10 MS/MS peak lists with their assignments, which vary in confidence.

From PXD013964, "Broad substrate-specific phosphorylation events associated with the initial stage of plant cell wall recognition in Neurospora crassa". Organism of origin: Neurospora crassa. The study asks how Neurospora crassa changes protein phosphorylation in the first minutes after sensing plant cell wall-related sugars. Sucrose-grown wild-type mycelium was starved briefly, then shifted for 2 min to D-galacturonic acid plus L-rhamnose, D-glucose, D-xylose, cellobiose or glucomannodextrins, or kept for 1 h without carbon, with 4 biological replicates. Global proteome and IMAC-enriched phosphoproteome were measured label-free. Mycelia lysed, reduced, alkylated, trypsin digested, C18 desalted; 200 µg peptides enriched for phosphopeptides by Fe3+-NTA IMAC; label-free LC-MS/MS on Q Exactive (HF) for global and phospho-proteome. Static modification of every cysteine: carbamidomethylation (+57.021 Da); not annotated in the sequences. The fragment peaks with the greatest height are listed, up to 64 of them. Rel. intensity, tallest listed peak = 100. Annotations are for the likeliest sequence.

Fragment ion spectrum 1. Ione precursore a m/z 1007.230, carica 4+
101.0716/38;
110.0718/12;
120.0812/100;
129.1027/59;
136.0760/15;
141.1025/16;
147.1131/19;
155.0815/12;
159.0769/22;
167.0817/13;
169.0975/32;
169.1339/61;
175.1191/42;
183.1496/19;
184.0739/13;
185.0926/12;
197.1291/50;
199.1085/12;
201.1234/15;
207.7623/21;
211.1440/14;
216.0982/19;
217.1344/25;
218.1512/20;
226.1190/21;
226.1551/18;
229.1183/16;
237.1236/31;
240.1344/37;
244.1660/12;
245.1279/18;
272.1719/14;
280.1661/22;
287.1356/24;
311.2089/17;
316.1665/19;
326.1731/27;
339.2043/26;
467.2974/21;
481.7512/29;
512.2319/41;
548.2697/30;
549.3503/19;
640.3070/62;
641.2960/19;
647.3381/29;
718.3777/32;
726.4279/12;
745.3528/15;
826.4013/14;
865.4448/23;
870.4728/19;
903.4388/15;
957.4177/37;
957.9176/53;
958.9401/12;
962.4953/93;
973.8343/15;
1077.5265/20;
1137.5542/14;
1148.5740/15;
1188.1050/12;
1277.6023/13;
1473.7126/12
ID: none found

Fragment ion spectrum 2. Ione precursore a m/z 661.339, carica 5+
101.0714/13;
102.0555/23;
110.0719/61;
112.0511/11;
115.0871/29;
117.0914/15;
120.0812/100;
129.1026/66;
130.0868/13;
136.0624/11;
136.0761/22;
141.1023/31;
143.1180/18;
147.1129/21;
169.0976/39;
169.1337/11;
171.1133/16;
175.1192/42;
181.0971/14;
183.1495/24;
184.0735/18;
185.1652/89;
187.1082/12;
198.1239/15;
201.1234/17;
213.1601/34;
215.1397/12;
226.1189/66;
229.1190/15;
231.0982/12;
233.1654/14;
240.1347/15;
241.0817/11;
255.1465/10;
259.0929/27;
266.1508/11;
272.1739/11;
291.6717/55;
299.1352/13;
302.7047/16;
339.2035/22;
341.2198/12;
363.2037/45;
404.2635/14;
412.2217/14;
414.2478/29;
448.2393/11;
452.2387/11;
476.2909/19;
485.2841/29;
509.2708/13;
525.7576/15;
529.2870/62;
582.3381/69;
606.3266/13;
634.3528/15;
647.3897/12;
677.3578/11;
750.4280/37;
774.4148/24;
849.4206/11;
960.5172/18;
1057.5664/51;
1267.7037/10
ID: not identified

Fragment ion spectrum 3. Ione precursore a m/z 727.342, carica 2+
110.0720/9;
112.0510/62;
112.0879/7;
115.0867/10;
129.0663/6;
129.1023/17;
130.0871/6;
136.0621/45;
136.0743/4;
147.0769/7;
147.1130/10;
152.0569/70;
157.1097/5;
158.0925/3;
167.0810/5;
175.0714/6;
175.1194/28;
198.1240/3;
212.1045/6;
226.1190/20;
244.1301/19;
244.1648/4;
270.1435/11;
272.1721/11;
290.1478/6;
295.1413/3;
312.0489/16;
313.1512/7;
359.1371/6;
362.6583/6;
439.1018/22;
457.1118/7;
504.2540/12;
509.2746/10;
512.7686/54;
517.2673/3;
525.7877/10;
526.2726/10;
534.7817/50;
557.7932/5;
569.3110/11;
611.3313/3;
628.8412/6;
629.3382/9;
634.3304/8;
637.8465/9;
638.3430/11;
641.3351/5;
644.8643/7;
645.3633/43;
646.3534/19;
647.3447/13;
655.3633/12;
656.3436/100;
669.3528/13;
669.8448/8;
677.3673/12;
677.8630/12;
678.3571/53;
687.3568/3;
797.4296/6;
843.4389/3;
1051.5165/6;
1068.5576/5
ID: no reliable match

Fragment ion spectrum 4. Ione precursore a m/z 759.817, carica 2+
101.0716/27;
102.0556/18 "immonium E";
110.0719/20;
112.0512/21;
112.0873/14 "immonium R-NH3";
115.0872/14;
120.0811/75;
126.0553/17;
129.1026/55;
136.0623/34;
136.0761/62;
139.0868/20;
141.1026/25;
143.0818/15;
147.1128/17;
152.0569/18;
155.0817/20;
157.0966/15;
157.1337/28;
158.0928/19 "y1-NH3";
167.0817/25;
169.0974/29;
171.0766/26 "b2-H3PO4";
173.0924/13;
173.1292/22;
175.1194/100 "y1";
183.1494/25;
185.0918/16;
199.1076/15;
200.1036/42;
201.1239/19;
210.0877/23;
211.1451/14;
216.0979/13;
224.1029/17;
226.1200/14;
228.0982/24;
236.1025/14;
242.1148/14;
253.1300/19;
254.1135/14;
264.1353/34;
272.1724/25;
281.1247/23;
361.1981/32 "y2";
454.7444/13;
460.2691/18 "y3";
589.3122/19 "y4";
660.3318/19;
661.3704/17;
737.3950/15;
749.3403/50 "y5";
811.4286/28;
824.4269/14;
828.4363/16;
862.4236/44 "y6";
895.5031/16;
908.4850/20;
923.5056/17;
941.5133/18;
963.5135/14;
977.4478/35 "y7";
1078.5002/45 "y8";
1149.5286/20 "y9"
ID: TS[+79.9663]TATDLCEVWR
Certainty: moderate
Not ruled out: T[+79.9663]STATDLCEVWR (very low); TST[+79.9663]ATDLCEVWR (very low)
Too few site-determining ions to place the modification firmly.

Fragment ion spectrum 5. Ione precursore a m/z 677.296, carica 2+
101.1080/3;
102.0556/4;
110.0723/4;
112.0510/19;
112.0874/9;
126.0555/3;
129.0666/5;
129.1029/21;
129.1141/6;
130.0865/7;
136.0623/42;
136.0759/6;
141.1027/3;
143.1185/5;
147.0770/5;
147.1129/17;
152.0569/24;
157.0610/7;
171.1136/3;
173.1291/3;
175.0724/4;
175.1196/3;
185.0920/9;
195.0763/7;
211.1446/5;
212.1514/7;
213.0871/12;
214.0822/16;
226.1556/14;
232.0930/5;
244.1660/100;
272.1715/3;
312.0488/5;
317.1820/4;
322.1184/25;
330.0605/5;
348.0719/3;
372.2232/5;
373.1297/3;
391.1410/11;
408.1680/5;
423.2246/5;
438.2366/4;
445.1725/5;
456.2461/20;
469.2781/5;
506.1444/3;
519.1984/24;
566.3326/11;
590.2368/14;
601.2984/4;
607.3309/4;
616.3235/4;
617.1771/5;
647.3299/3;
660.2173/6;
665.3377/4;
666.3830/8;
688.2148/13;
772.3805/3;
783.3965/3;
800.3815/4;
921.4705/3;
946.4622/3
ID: none found

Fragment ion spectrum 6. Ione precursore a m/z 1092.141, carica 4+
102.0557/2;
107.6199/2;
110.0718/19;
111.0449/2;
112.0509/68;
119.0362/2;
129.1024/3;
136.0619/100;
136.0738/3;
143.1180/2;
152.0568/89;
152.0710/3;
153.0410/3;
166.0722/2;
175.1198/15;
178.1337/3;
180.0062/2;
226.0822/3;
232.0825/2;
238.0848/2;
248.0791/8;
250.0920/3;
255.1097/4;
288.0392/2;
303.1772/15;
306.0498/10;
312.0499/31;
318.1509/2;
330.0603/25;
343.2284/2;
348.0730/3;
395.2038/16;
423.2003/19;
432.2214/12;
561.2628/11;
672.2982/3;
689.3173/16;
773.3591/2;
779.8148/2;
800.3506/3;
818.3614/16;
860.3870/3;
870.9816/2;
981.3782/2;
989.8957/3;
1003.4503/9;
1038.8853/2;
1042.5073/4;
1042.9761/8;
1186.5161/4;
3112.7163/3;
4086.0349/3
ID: no reliable match

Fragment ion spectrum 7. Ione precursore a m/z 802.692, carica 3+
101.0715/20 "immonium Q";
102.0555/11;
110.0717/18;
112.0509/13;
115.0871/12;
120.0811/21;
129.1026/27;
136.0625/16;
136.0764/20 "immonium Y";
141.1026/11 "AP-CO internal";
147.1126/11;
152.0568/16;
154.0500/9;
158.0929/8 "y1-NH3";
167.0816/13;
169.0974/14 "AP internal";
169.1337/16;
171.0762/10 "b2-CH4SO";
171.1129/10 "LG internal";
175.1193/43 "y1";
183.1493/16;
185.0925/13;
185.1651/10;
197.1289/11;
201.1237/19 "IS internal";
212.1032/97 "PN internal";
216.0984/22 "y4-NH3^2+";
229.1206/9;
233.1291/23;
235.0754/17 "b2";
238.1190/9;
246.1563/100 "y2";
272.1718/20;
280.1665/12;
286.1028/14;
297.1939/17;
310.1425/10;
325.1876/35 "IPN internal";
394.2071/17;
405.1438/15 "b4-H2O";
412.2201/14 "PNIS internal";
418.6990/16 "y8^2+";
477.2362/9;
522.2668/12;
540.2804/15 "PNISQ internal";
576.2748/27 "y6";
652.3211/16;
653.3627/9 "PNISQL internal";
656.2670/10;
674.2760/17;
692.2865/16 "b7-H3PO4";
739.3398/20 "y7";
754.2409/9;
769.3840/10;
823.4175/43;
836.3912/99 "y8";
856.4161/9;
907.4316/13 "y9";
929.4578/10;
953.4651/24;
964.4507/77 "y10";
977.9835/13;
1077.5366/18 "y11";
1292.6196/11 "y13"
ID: SM[+15.9949]STSS[+79.9663]IPNISQLGAPYGASDAR
Certainty: very low
Not ruled out: SM[+15.9949]S[+79.9663]TSSIPNISQLGAPYGASDAR (very low); SM[+15.9949]STS[+79.9663]SIPNISQLGAPYGASDAR (very low); SM[+15.9949]ST[+79.9663]SSIPNISQLGAPYGASDAR (very low)
Too few site-determining ions to place the modification firmly.

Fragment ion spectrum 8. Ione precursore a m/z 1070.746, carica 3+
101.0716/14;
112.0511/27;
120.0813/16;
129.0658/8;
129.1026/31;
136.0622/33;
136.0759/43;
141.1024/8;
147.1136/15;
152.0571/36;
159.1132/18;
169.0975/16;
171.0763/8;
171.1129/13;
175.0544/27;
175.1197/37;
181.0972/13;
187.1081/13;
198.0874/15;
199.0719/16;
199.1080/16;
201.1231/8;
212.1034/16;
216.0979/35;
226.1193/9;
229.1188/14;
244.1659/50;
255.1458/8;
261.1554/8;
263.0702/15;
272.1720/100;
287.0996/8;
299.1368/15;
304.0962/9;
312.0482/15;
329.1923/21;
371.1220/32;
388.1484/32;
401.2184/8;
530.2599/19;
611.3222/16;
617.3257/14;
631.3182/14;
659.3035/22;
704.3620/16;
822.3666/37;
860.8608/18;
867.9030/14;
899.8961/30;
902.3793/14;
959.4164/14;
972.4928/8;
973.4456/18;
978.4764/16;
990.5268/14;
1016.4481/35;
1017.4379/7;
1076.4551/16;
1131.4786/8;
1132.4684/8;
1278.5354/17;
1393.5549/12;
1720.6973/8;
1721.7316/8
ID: unknown

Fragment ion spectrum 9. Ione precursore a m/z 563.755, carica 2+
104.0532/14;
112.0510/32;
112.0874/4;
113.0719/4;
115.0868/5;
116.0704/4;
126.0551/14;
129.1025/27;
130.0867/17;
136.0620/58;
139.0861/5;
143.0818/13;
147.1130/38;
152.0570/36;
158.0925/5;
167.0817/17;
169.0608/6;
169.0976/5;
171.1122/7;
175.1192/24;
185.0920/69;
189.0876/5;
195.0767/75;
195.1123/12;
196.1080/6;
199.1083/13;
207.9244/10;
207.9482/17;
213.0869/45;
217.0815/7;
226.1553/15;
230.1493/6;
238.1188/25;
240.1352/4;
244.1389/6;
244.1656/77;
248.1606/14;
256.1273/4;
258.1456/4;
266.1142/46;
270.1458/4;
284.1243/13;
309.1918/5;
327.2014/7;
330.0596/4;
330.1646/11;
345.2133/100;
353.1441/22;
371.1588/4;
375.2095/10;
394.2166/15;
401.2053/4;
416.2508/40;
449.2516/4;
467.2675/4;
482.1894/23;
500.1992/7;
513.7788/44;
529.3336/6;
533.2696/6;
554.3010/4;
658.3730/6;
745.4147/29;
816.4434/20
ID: no confident match

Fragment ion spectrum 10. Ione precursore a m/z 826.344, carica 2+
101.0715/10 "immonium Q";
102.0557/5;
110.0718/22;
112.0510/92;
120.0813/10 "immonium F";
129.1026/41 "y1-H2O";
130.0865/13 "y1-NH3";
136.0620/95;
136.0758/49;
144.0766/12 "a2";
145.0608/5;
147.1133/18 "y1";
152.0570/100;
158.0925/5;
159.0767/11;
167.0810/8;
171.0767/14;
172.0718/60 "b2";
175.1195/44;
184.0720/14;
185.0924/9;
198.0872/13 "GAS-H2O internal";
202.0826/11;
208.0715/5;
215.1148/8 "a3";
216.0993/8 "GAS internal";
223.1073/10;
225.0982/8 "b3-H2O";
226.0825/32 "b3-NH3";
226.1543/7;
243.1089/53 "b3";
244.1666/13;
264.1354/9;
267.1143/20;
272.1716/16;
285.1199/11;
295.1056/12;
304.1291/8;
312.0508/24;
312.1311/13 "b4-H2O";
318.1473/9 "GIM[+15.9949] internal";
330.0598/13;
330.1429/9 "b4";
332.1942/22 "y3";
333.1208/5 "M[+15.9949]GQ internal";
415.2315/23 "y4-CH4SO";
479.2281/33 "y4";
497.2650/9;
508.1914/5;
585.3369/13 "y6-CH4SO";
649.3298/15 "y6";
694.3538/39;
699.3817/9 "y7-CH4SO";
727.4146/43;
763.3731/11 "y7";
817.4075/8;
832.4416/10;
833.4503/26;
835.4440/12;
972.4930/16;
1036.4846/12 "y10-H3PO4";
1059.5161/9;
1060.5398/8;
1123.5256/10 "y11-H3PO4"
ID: NGASTSGS[+79.9663]FNGIM[+15.9949]GQK
Certainty: low
Not ruled out: NGASTS[+79.9663]GSFNGIM[+15.9949]GQK (very low); NGAST[+79.9663]SGSFNGIM[+15.9949]GQK (very low)
Too few site-determining ions to place the modification firmly.